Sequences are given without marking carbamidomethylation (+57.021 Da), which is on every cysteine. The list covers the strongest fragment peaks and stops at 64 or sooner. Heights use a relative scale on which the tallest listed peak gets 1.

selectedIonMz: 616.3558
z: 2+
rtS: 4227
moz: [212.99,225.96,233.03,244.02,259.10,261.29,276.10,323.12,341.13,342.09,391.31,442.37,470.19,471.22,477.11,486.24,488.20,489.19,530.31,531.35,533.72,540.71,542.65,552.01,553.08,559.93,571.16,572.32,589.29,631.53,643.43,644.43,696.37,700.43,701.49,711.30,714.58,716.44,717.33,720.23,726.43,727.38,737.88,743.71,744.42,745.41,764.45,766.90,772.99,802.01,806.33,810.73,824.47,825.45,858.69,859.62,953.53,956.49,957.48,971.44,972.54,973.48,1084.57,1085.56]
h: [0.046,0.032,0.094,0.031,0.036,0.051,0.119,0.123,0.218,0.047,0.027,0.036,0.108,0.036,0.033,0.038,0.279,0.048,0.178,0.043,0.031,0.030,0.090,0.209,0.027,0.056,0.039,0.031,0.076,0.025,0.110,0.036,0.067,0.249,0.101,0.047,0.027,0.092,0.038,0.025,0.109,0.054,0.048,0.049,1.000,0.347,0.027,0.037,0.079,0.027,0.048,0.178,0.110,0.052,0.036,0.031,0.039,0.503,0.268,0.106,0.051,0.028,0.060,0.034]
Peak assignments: 276.10 -> y(2); 488.20 -> y(4); 589.29 -> y(5); 971.44 -> y(8); 486.24 -> y(8)^2; 530.31 -> b(4); 643.43 -> b(5); 744.42 -> b(6); 956.49 -> b(8); 1084.57 -> b(9); 259.10 -> y(2)-NH3; 470.19 -> y(4)-H2O; 571.16 -> y(5)-H2O; 953.53 -> y(8)-H2O; 726.43 -> b(6)-H2O; 824.47 -> b(7)-NH3; 233.03 -> a(2); 716.44 -> a(6); 489.19 -> y(4) M+1; 531.35 -> b(4) M+1; 644.43 -> b(5) M+1; 745.41 -> b(6) M+1; 825.45 -> b(7)-NH3 M+1; 957.48 -> b(8) M+1; 972.54 -> y(8) M+1; 1085.56 -> b(9) M+1
Putative peptide: LFIRITPDKE (0.99)
PTMs: none
Elemental formula: C57H94N14O16
Theoretical neutral mass: 1230.6972 Da
Share of listed intensity explained: 63%
Bonds covered: 6 of 9
From protein: Heat shock protein 90 homolog (swo1, P41887)
Order not fixed by the main ion series: L1-F2, I3-R4, P7-D8

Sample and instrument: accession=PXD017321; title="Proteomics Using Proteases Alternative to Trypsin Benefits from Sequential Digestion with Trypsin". Sample origin: Schizosaccharomyces pombe OY26. Experimental condition: strain: oy26; material: whole cell lysate; extract: in-gel digest with GluC. For digestion, Glu-C was used. The spectra come from LTQ Orbitrap Elite, and fragmentation was by CID. Expect fragment mass errors of up to 0.5 m/z.